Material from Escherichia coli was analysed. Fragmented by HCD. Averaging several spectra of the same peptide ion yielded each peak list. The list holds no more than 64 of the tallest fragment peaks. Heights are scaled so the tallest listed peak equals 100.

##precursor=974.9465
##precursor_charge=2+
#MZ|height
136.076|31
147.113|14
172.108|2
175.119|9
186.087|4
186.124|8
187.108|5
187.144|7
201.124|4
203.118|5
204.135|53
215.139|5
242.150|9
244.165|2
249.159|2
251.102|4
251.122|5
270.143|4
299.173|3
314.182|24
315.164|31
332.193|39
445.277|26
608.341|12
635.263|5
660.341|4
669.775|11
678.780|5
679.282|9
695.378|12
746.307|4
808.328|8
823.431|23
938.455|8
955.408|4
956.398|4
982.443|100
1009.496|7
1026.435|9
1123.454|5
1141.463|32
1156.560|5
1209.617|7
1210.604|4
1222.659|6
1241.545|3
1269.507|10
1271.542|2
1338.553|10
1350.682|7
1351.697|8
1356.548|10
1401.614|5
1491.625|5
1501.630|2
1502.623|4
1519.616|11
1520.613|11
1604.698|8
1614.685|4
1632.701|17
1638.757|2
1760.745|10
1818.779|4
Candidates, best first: {"[Carbamidomethyl]-FMGRDEFADGASYLQGK": "50%", "FM[Carbamidomethyl]GRDEFADGASYLQGK": "35%", "FMGRDE[Carbamidomethyl]FADGASYLQGK": "5%", "FMGRD[Carbamidomethyl]EFADGASYLQGK": "5%"}
Taxon: Escherichia coli
Assignments, assuming the first: 136.076 is imm Y, 147.113 is y1, 186.124 is y2-18, 187.108 is y2-17, 204.135 is y2, 299.173 is internal-LQG, 314.182 is y3-18, 315.164 is y3-17, 332.193 is y3, 445.277 is y4, 608.341 is y5, 695.378 is y6, 823.431 is y8, 938.455 is y9, 1009.496 is y10, 1156.560 is y11